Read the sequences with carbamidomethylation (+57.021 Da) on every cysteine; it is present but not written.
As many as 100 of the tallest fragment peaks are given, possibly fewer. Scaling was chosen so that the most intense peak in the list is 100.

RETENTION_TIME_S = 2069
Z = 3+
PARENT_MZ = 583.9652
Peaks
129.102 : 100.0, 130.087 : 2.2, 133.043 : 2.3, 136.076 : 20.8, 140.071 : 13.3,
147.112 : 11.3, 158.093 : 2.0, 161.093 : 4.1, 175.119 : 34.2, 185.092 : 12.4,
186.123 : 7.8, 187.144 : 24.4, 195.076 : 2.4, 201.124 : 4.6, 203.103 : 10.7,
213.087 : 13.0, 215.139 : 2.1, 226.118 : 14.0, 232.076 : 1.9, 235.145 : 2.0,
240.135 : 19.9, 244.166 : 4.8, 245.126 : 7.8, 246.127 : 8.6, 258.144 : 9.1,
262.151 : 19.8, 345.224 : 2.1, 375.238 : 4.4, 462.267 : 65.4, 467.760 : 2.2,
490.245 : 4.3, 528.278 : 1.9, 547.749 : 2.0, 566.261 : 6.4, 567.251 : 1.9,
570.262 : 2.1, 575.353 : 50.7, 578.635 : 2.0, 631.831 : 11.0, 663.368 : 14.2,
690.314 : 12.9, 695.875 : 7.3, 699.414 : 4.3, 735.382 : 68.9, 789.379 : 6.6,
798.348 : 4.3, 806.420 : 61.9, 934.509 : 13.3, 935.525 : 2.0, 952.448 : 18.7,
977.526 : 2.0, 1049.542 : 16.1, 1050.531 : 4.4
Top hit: ETEKNVDKACLSISR (near certain, 99%)
Modified residues: only the fixed ones
Monoisotopic mass: 1748.8727 Da
Intensity explained: 57%
Cleavages seen: 11 of 14
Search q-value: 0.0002
Precursor neutral mass: 1748.874 Da
Fragment ions:
735.382 y6
462.267 y4
806.420 y7
575.353 y5
175.119 y1
240.135 int EK-18
262.151 y2
1049.542 y9
934.509 y8
213.087 b2-18
631.831 y11^2
203.103 a2
258.144 int EK
245.126 y2-17
695.875 y12^2
201.124 int LS
375.238 y3
133.043 Imm-C(cam)
467.760 y8^2
158.093 y1-17
232.076 int AC

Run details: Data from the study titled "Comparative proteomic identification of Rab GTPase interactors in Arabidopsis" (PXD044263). The sample material stems from Arabidopsis thaliana. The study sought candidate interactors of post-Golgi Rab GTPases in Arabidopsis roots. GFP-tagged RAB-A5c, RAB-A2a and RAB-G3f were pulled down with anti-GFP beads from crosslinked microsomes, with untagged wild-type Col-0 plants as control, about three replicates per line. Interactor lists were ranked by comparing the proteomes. Liquid-grown seedling roots treated with NAA; DTSSP crosslinking, microsome solubilisation in CHAPS, anti-GFP magnetic bead co-IP; short SDS-PAGE, in-gel trypsin digestion; C18 nanoLC 60 min gradient, Q Exactive HF, top-12 HCD. Sample details: strain: Col-0; material: roots; treatment: naphthyl acetic acid; dose: 5 µM; time: 3 days after treatment (17 days growth); medium: 0.3x Murashige and Skoog, 1% sucrose, liquid; extract: anti-GFP co-immunoprecipitation of crosslinked microsomes. Proteins were proteolysed with trypsin.